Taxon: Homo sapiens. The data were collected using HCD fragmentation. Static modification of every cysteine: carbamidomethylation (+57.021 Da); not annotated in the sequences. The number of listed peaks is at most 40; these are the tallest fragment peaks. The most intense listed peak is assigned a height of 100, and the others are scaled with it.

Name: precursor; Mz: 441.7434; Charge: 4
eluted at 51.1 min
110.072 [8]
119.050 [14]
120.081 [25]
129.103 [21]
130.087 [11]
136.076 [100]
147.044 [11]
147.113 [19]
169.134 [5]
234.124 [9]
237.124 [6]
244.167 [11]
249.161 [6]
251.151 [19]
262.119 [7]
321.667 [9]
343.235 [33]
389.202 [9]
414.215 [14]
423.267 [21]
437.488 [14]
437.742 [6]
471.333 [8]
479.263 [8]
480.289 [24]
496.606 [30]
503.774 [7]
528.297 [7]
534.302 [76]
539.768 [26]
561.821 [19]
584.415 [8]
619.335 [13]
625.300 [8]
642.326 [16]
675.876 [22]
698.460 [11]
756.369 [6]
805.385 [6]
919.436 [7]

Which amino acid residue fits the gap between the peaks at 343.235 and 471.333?
Measured gap 128.098 versus residue mass 128.095: a match to lysine (K).

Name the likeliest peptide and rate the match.
* YLHLDYNFNLKPVK: 99%

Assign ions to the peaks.
y1	147.113
y3	343.235
y4	471.333
y5	584.415
y6	698.460
y7²⁺	423.267
y8²⁺	480.289
y9²⁺	561.821
y10²⁺	619.335
y11²⁺	675.876
y12³⁺	496.606
y13³⁺	534.302
b3	414.215
b5	642.326
b5²⁺	321.667
b6	805.385
b7	919.436
y1-H2O	129.103
y1-NH3	130.087
a2	249.161
precursor-NH3⁴⁺	437.488
int(NF-CO)	234.124
int(LH)	251.151
int(NF)	262.119
int(LHLD)	479.263
H immonium	110.072
F immonium	120.081
Y immonium	136.076
precursor-NH3⁴⁺+i	437.742

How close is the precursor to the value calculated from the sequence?
The m/z should be 441.7424 in theory, so the error is +2.2 ppm.